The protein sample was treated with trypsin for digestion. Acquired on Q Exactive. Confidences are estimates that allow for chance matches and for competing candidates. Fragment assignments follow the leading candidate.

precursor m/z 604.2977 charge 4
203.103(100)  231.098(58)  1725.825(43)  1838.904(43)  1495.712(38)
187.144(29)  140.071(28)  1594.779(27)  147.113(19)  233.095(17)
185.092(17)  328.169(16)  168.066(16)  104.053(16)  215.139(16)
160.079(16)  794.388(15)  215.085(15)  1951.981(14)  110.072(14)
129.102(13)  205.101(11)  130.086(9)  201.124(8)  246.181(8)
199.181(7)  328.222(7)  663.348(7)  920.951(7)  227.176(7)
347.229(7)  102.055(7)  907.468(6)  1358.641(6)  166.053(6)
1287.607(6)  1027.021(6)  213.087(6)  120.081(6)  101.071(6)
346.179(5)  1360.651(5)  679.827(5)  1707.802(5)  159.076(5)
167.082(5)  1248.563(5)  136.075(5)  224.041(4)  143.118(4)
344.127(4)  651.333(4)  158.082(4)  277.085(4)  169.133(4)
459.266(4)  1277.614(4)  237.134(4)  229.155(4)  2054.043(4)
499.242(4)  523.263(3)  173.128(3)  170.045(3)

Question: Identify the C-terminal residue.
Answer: Lysine, symbol K.

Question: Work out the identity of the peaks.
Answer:
147.113  y1 +K
246.181  y2 +V
347.229  y3 +T
663.348  y6 +NAM
794.388  y7 +M
907.468  y8 +L
1287.607  y11 +QDH
1358.641  y12 +A
679.827  y12++
1495.712  y13 +H
499.242  y13+++
1594.779  y14 +V
1725.825  y15 +M
1838.904  y16 +L
1951.981  y17 +L
651.333  y17+++
1027.021  y18++ +T
231.098  b2 +TE
129.102  y1-H2O
130.086  y1-NH3
229.155  y2-NH3
1707.802  y15-H2O
213.087  b2-H2O
344.127  b3-H2O
203.103  a2
173.128  int. TV-CO
187.144  int. TL-CO
199.181  int. LL-CO
201.124  int. TV
205.101  int. MT-CO
215.085  int. MT-H2O
215.139  int. TL
227.176  int. LL
233.095  int. MT
237.134  int. VH
328.169  int. MTL-H2O
328.222  int. TLL
346.179  int. MTL
459.266  int. MTLL
101.071  imm(Q)
102.055  imm(E)
104.053  imm(M)
110.072  imm(H)

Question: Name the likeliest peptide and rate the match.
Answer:
1) TEMTLLMVHAQDHLMNAMTVK | high, 99%

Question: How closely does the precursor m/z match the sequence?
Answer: -0.4 ppm, based on a calculated m/z of 604.2979.

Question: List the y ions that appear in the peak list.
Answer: y1, y2, y3, y6, y7, y8, y11, y12, y13, y14, y15, y16, y17 and y18.

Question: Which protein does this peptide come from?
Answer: Lichenan-specific phosphotransferase enzyme IIA component (licA, P46319), residues 69 to 89.

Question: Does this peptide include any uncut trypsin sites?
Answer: No missed sites.